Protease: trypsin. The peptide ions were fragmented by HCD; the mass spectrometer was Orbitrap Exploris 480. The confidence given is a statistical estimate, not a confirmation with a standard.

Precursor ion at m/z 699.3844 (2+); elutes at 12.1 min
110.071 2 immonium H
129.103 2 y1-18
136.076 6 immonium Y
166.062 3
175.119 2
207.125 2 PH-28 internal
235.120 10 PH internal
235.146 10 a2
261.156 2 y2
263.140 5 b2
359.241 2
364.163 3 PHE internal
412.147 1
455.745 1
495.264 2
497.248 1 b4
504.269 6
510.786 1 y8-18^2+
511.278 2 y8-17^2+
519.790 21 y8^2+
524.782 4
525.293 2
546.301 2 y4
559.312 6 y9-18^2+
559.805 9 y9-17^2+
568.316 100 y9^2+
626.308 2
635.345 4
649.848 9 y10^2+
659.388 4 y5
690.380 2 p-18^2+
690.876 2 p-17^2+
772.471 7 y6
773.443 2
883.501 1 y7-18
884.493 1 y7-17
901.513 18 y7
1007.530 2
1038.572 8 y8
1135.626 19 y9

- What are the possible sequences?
  * VYPHEILRENK (confidence 99%)

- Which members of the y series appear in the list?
  y2, y4, y5, y6, y7, y8, y9 and y10.